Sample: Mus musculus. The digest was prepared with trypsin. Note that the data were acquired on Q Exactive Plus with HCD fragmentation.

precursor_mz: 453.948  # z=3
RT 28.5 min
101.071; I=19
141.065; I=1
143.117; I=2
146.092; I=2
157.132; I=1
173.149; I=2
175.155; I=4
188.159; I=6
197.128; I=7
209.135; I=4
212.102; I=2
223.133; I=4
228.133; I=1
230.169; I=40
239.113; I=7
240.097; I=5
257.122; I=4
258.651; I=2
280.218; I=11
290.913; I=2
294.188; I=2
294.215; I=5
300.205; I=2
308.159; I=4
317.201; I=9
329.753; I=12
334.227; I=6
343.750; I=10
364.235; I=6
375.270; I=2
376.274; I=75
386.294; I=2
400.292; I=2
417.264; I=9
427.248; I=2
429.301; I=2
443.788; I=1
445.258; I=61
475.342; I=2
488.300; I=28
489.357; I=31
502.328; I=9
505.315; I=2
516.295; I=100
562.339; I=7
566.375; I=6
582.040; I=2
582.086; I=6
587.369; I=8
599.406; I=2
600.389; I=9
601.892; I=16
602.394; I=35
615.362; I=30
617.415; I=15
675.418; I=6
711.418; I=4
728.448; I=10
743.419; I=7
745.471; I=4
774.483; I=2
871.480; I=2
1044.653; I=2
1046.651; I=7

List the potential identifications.
(+229.16)-SQAVQQLK(+229.16) (prob. 99%)

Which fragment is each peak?
Q immonium 101.071; int. VQ 228.133; cleaved tag 230.169; int. QQ 257.122; b1 317.201; y1 376.274; a2 417.264; b2-H2O 427.248; b2 445.258; a3 488.300; y2 489.357; b3 516.295; a4 587.369; y3-H2O 599.406; y3-NH3 600.389; b4 615.362; y3 617.415; y4-NH3 728.448; b5 743.419; y4 745.471; b6 871.480

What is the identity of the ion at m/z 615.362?
The signal at m/z 615.362 corresponds to b4, namely the first 4 residues (SQAV), charge 1+.

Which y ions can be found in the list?
y1, y2, y3 and y4.

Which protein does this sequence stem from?
Lysine--tRNA ligase (Kars1, Q99MN1), residues 79 to 86.

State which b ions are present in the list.
b1, b2, b3, b4, b5 and b6.